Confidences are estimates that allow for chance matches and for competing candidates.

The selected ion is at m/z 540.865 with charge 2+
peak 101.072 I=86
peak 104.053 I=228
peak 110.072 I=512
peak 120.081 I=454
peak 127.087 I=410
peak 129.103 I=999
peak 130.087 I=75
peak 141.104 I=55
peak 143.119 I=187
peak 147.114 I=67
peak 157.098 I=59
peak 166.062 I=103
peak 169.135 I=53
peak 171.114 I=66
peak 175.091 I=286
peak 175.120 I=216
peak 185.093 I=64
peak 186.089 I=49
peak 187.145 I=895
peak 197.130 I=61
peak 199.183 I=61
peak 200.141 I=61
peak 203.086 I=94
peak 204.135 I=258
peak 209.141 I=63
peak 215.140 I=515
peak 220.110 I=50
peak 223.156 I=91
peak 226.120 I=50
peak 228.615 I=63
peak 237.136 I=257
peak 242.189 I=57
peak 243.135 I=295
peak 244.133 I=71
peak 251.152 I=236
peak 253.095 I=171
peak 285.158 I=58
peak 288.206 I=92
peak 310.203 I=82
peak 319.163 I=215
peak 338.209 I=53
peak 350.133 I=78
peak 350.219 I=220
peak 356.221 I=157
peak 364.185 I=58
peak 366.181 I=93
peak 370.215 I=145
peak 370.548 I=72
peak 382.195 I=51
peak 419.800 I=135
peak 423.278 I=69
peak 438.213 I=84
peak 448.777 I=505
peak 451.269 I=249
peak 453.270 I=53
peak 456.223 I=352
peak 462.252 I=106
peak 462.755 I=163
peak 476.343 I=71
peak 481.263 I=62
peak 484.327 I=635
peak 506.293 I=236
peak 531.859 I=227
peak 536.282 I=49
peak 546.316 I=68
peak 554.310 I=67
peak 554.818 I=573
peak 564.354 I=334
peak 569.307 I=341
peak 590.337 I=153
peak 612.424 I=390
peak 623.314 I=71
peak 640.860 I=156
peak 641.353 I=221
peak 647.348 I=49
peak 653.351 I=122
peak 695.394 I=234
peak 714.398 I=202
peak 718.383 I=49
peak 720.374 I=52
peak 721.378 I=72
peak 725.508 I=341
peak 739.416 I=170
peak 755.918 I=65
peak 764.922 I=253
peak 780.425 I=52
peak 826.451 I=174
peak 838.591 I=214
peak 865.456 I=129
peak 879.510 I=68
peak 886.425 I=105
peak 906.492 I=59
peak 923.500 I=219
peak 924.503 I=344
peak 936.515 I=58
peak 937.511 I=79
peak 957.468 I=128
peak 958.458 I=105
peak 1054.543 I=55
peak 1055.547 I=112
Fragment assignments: y1 (175.120), a2 (215.140), b2 (243.135), y2 (288.206), b3-H2O (338.209), b3 (356.221), y7^2+ (419.800), y8^2+ (476.343), y4 (484.327), precursor-H2O^2+ (531.859), y5 (612.424), y6 (725.508), y7 (838.591)
Suggested sequence: ELLLKPVLR (confidence 0.99)
Modifications: none
Formula: C51H93N13O12
Bond coverage: 7 of 8
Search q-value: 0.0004
Protein: histidine kinase (C3Y92_05040, A0A4P6HL58)
Position in protein: 681-689
Neutral mass: 1079.715 Da
Order not fixed by the main ion series: P6-V7
Probably mixed in: TIVHLMPSGILHDGK [z=3] - y1 (147.114), y2 (204.135), y3 (319.163), b4 (451.269), y4 (456.223), b5 (564.354), y5 (569.307), b6 (695.394), y7 (739.416), y8 (826.451), y9 (923.500), y10 (1054.543)

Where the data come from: Sample conditions: material: cells; genotype: wild type; treatment: electron donor: methanol; dose: 20 mM; medium: sulfate basal medium with cobalt and vitamin B12; time: mid-exponential phase. Digestion protease: trypsin. How were the spectra acquired? On Orbitrap Exploris 480, using HCD.